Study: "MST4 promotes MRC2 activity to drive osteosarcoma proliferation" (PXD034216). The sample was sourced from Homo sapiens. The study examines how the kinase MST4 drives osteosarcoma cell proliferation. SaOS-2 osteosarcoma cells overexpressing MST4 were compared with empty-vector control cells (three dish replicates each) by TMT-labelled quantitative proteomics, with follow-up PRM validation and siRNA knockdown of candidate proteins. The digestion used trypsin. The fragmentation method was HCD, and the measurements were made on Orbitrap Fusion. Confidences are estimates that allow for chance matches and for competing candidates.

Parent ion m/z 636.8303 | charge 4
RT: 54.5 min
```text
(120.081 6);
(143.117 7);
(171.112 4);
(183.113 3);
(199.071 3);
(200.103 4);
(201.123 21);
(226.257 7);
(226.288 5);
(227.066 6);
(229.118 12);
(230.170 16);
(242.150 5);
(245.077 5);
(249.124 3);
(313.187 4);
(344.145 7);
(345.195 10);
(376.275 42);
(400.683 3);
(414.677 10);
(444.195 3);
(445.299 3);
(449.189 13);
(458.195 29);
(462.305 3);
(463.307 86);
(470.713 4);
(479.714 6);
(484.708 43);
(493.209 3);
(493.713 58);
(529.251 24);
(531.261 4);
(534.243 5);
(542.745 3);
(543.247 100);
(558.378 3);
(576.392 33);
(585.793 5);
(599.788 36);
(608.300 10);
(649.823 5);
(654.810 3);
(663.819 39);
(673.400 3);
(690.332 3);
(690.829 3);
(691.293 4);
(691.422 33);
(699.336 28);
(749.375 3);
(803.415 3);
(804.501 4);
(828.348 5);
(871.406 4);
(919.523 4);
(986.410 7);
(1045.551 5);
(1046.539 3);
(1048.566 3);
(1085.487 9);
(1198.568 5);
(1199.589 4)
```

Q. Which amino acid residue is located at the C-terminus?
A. Lysine (K).

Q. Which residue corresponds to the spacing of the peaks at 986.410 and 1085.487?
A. For a gap of 99.077, the match is valine (V), with residue mass 99.068.

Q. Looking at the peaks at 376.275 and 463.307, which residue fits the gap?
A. The two peaks differ by 87.032; this matches serine (S), residue mass 87.032.

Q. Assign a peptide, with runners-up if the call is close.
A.
  (+229.16)-N(+0.98)GEC(+57.02)HSAVIQAVEDLDLSK(+229.16)	99%

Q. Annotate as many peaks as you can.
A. 376.275 [y1], 463.307 [y2], 576.392 [y3], 691.422 [y4], 804.501 [y5], 919.523 [y6], 1048.566 [y7], 345.195 [b1], 531.261 [b3], 691.293 [b4], 828.348 [b5], 414.677 [b5²⁺], 458.195 [b6²⁺], 986.410 [b7], 493.713 [b7²⁺], 1085.487 [b8], 543.247 [b8²⁺], 1198.568 [b9], 599.788 [b9²⁺], 663.819 [b10²⁺], 699.336 [b11²⁺], 445.299 [y2-H2O], 558.378 [y3-H2O], 449.189 [b6-H2O²⁺], 484.708 [b7-H2O²⁺], 534.243 [b8-H2O²⁺], 654.810 [b10-H2O²⁺], 690.332 [b11-H2O²⁺], 690.829 [b11-NH3²⁺], 143.117 [int AV-CO], 171.112 [int AV], 183.113 [int LS-H2O], 200.103 [int QA], 201.123 [int LS], 227.066 [int ED-H2O], 229.118 [int VE], 242.150 [int IQ], 245.077 [int ED], 313.187 [int IQA], 344.145 [int VED], 230.170 [intact tag]